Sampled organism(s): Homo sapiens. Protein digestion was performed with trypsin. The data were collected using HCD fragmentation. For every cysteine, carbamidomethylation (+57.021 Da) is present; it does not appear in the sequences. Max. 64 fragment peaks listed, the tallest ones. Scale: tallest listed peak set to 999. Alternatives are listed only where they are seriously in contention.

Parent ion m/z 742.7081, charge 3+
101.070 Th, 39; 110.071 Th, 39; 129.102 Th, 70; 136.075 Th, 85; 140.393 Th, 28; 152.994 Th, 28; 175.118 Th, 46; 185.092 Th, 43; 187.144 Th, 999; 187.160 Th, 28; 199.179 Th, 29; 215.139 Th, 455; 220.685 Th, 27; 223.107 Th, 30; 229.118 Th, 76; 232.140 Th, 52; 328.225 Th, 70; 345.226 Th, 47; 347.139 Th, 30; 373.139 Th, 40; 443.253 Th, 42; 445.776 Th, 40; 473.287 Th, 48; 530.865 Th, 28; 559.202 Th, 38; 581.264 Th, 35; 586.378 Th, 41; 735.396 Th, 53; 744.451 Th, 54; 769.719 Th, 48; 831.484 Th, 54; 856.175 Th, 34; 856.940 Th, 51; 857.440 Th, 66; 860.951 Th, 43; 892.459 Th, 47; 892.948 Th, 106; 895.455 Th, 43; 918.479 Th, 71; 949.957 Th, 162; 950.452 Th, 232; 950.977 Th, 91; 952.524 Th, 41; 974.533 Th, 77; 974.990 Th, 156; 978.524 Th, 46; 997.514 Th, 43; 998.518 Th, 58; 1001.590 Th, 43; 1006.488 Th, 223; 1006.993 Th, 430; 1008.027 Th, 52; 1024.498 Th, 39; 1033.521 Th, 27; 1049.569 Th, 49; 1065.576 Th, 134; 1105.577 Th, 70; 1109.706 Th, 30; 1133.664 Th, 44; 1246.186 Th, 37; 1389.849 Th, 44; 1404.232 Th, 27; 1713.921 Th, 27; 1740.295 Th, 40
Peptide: TILDANEEFKSM(+15.99)SGTIQLGR
Confidence in the match: 90%
Formula: C94H156N26O34S
Matched intensity: 58%
Protein match: Vesicle transport protein SEC20 (BNIP1, Q12981)
Residues: 169-188
Organism: Homo sapiens
Fragment annotation:
101.070 → imm. Q
175.118 → y1
187.144 → a2
215.139 → b2
229.118 → internal-LD
232.140 → y2
328.225 → b3
345.226 → y3
373.139 → internal-NEE
443.253 → b4
473.287 → y4
586.378 → y5
744.451 → y7
831.484 → y8
949.957 → y17++
950.452 → y17++ isotope
978.524 → y9
1006.488 → y18++
1006.993 → y18++ isotope